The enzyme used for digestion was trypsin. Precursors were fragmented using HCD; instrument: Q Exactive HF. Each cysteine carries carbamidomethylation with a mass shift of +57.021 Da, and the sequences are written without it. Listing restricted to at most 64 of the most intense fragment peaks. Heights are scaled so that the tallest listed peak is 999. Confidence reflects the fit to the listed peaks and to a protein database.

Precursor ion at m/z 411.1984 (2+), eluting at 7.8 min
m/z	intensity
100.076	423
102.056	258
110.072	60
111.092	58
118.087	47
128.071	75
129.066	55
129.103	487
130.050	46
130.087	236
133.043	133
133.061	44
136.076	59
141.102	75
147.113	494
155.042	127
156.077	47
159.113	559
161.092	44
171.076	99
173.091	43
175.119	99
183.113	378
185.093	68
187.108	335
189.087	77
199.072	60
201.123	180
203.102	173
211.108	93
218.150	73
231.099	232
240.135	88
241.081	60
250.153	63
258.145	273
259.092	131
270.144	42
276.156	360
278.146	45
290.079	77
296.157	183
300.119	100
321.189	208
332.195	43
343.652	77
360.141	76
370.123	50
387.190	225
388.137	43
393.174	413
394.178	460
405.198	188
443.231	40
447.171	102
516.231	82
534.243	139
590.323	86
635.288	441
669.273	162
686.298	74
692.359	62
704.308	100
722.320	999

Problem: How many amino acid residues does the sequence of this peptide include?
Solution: Number of residues: 7.

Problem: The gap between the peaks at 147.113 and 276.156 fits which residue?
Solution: A gap of 129.043 fits glutamate (E), residue mass 129.043.

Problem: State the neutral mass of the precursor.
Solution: From (m/z − 1.00728) × 2 we get 820.382 Da.

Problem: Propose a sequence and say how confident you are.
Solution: VSTEEEK, 99%

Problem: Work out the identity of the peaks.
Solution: 102.056: immonium E; 129.103: y1-H2O; 130.087: y1-NH3; 147.113: y1; 159.113: a2; 161.092: int(ST-CO); 171.076: int(ST-H2O); 187.108: b2; 189.087: int(ST); 203.102: int(TE-CO); 231.099: int(TE); 241.081: int(EE-H2O); 258.145: y2-H2O; 259.092: int(EE); 270.144: b3-H2O; 276.156: y2; 360.141: int(TEE); 370.123: int(EEE-H2O); 387.190: y3-H2O; 388.137: int(EEE); 405.198: y3; 447.171: int(STEE); 516.231: y4-H2O; 534.243: y4; 635.288: y5; 704.308: y6-H2O; 722.320: y6

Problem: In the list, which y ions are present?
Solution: y1, y2, y3, y4, y5 and y6.

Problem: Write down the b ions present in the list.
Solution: b2.

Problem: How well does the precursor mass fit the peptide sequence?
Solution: The deviation from the calculated m/z of 411.1980 is +1.0 ppm.